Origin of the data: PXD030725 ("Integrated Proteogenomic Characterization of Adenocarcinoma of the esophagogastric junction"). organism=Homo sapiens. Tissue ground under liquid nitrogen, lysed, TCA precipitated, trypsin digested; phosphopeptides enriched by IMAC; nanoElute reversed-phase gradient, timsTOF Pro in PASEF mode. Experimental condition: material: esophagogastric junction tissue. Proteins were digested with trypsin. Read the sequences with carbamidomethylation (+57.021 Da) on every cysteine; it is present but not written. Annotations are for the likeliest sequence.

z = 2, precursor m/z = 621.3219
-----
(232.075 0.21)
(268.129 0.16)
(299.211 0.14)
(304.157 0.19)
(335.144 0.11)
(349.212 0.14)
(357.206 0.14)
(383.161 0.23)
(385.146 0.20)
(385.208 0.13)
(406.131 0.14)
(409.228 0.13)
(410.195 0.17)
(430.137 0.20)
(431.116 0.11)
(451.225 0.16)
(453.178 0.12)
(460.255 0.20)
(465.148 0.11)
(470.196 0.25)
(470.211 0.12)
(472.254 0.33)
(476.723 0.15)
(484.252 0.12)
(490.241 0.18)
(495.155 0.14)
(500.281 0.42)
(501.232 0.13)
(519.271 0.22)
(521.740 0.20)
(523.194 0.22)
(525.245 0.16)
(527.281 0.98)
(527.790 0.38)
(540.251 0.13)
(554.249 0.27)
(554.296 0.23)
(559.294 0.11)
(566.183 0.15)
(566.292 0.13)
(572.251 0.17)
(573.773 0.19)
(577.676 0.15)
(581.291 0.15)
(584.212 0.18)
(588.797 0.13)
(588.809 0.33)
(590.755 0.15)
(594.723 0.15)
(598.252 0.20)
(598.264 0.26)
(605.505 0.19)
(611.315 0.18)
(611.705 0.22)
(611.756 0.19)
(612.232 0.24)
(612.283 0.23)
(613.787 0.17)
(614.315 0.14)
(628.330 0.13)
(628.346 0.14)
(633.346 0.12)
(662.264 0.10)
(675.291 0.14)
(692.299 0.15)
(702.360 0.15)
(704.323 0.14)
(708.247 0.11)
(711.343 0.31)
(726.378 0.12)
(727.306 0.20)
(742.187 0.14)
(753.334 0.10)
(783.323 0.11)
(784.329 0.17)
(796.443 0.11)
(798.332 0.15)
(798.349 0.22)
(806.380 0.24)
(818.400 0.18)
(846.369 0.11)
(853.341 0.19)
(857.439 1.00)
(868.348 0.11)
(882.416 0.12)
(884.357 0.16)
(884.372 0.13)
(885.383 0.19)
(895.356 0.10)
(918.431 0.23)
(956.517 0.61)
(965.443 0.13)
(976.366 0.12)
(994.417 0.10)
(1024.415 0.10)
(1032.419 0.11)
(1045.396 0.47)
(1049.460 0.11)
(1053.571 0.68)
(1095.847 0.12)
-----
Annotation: y_4+ at 500.281; y_5+ at 628.346; y_7+ at 857.439; y_8+ at 956.517; y_9+ at 1053.571; y_9++ at 527.281; b_4+ at 385.208; b_6+ at 614.315; y_5-NH3+ at 611.315; b_3-H2O+ at 268.129; int PVTQQ at 554.296
Assignment: TSPVTQQPQQK
Estimated confidence: confident
Chemical formula: C52H88N16O19 | Precursor error: -9.6 ppm | Bond coverage: 5 of 10 | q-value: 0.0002 | Protein: Exonuclease 3'-5' domain-containing protein 2 (EXD2, Q9NVH0) | Protein positions: 36-46 | Organism: Homo sapiens | Order not shown by the fragments: T1-S2, T5-Q6, P8-K11